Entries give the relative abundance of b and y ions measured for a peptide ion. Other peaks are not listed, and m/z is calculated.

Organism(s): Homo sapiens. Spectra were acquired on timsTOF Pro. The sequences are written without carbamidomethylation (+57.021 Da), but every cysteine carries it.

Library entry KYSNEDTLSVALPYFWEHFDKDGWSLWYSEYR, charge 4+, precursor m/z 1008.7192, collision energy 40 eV
292.166 245 b2
338.182 377 y2
379.198 289 b3
467.225 210 y3
476.225 438 b8^2+
493.241 403 b4
519.741 430 b9^2+
554.257 456 y4
569.275 999 b10^2+
604.793 841 b11^2+
622.283 430 b5
661.335 631 b12^2+
717.320 754 y5
737.310 631 b6
795.373 701 y12^2+
838.358 193 b7
852.886 473 y13^2+
903.400 219 y6
926.420 219 y14^2+
951.442 193 b8
994.950 359 y15^2+
1016.484 333 y7
1022.489 219 b17^2+
1038.474 324 b9
1059.471 88 y16^2+
1103.516 96 y8
1137.542 394 b10
1152.511 96 y17^2+
1164.552 96 b19^2+
1208.579 386 b11
1226.045 272 y18^2+
1286.113 307 b21^2+
1307.577 184 y19^2+
1321.663 202 b12
1346.616 272 y10
1356.103 727 y20^2+
1412.645 202 y21^2+
1448.164 210 y22^2+
1497.698 263 y23^2+

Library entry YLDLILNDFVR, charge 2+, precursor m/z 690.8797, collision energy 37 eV
274.187 62 y2
277.155 224 b2
392.182 872 b3
421.256 272 y3
505.266 289 b4
536.283 177 y4
618.350 70 b5
650.326 589 y5
731.434 65 b6
763.410 999 y6
876.494 522 y7
960.504 33 b8
989.578 159 y8
1104.605 513 y9
1217.689 58 y10

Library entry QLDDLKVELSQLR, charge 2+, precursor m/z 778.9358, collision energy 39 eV
242.150 64 b2
288.203 74 y2
357.177 135 b3
416.262 132 y3
472.204 201 b4
503.294 297 y4
585.288 241 b5
616.378 317 y5
713.383 36 b6
745.420 917 y6
812.451 182 b7
844.489 999 y7
941.494 113 b8
972.584 422 y8
1054.578 23 b9
1085.668 149 y9
1141.610 12 b10
1200.695 70 y10
1269.668 22 b11
1315.722 58 y11
1382.753 26 b12
1428.806 37 y12

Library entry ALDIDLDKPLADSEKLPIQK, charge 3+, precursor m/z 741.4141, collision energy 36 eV
275.171 344 y2
300.155 688 b3
413.239 147 b4
428.269 153 y7^2+
471.785 279 y8^2+
485.308 961 y4
528.266 333 b5
529.298 273 y9^2+
598.392 672 y5
640.840 142 b12^2+
641.350 284 b6
669.885 169 y12^2+
684.356 240 b13^2+
726.487 202 y6
733.932 131 y13^2+
748.878 442 b14^2+
756.377 115 b7
791.446 197 y14^2+
847.988 530 y15^2+
855.530 60 y7
869.467 999 b16^2+
884.472 273 b8
905.501 753 y16^2+
942.562 180 y8
962.044 339 y17^2+
974.536 55 b18^2+
1019.557 349 y18^2+
1038.565 273 b19^2+
1057.589 60 y9
1076.099 224 y19^2+
1128.626 131 y10
1241.710 131 y11
1280.673 257 b12
1338.763 257 y12

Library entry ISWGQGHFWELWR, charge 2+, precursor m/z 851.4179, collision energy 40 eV
361.198 999 y2
387.203 526 b3
474.282 403 y3
603.325 911 y4
766.363 771 b7
789.404 456 y5
913.432 421 b8
1073.532 421 y7
1130.553 193 y8
1258.612 824 y9

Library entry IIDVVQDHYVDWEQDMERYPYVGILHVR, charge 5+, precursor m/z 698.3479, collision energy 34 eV
262.669 919 y4^2+
274.187 556 y2
342.202 999 b3
397.256 749 y7^2+
411.246 965 y3
524.330 556 y4
527.314 556 y9^2+
542.277 534 b9^2+
637.414 238 y5
649.325 114 b11^2+
686.896 148 y11^2+
694.436 874 y6
742.364 114 b12^2+
751.417 431 y12^2+
793.504 534 y7
816.938 863 y13^2+
874.451 500 y14^2+
920.484 125 b8
928.429 136 b15^2+
938.480 613 y15^2+
956.568 624 y8
1003.002 726 y16^2+
1053.620 443 y9
1083.547 272 b9
1096.041 556 y17^2+
1136.521 352 b18^2+
1153.555 851 y18^2+
1203.089 375 y19^2+
1216.684 693 y10
1284.621 601 y20^2+
1297.642 375 b11
1474.693 454 y23^2+

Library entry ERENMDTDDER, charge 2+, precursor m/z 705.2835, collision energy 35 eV
286.151 548 b2
304.162 999 y2
419.188 451 y3
529.237 784 b4
534.215 505 y4
635.263 236 y5
750.290 494 y6
775.304 107 b6
991.379 269 b8
1106.406 483 b9

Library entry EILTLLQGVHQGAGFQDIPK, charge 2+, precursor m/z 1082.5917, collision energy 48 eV
243.134 291 b2
244.166 417 y2
356.218 999 b3
357.250 346 y3
457.266 401 b4
472.277 330 y4
570.350 488 b5
600.335 464 y5
683.434 338 b6
747.404 228 y6
804.425 197 y7
811.492 527 b7
868.514 559 b8
932.484 165 y9
967.582 362 b9
1060.542 87 y10
1104.641 94 b10
1197.601 425 y11
1232.700 370 b11
1353.691 87 y13
1360.758 401 b13
1481.750 165 y14

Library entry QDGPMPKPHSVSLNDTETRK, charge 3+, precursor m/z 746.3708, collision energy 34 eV
244.093 999 b2
301.114 413 b3
432.215 586 y7^2+
529.208 368 b5
533.304 115 y4
581.807 574 y10^2+
634.352 746 y5
742.379 138 y13^2+
749.379 448 y6
754.355 494 b7
854.952 643 y15^2+
863.422 253 y7
968.999 115 y17^2+
976.506 539 y8
997.510 413 y18^2+
1055.023 494 y19^2+
1063.538 413 y9
1162.606 276 y10

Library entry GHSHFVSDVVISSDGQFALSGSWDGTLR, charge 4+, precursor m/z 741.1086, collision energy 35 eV
333.161 232 b6^2+
389.251 206 y3
419.179 215 b4
434.191 280 b8^2+
446.220 193 y8^2+
446.272 574 y4
483.725 999 b9^2+
489.736 259 y9^2+
533.259 175 b10^2+
546.278 171 y10^2+
561.299 504 y5
566.247 206 b5
589.801 197 b11^2+
633.317 421 b12^2+
665.315 197 b6
734.347 223 b14^2+
747.378 644 y6
752.347 197 b7
762.857 127 b15^2+
826.887 320 b16^2+
834.410 473 y7
848.900 53 y16^2+
867.374 241 b8
891.432 565 y8
892.416 267 y17^2+
900.421 184 b17^2+
935.940 101 b18^2+
948.958 250 y18^2+
966.443 294 b9
978.464 276 y9
992.482 158 b19^2+
998.492 272 y19^2+
1065.511 48 b10
1091.548 237 y10
1162.585 96 y11
1178.595 188 b11
1309.654 114 y12

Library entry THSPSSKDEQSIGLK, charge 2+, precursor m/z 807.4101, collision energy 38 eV
239.114 999 b2
317.218 611 y3
326.146 552 b3
510.231 259 b5
517.334 270 y5
725.358 282 b7
889.463 259 y8
1297.602 282 b12
1375.706 411 y13

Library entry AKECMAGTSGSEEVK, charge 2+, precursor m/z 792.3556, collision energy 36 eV
246.181 474 y2
329.182 999 b3
375.224 585 y3
489.213 898 b4
591.298 454 y5
620.253 222 b5
648.320 232 y6
691.290 494 b6
735.352 656 y7
748.312 141 b7
836.400 323 y8
849.359 454 b8
893.421 444 y9
936.391 252 b9
964.458 414 y10
1080.445 596 b11
1095.499 272 y11
1255.529 111 y12
1338.530 101 b13
1384.572 474 y13

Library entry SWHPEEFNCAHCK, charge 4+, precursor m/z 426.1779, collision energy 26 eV
222.605 339 y3^2+
258.123 999 y4^2+
274.119 215 b2
307.143 793 y2
395.160 281 y6^2+
411.178 215 b3
444.202 363 y3
508.230 264 b4
514.217 339 b8^2+
515.240 454 y4
533.216 198 y8^2+
594.232 454 b9^2+
597.737 537 y9^2+
637.273 264 b5
646.263 595 y10^2+
675.270 371 y5
789.313 223 y6
913.384 91 b7
936.381 182 y7
1065.424 347 y8

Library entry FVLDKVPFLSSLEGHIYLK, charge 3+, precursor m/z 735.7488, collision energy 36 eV
247.144 313 b2
260.197 535 y2
337.205 454 y5^2+
351.713 474 b6^2+
365.716 585 y6^2+
400.239 222 b7^2+
423.260 787 y3
430.237 303 y7^2+
473.773 596 b8^2+
475.255 959 b4
486.779 575 y8^2+
530.295 706 y9^2+
530.315 333 b9^2+
536.344 232 y4
573.811 474 y10^2+
603.350 676 b5
617.348 504 b11^2+
630.353 535 y11^2+
673.403 272 y5
702.419 525 b6
703.888 525 y12^2+
730.425 636 y6
738.411 827 b13^2+
752.414 999 y13^2+
859.467 525 y7
865.996 696 y15^2+
923.509 515 y16^2+
946.540 767 b8
972.551 585 y8
973.525 293 b17^2+
980.051 222 y17^2+
1029.585 111 y18^2+
1059.583 232 y9
1059.624 535 b9
1146.615 888 y10
1146.656 323 b10
1259.699 101 y11
1503.821 464 y13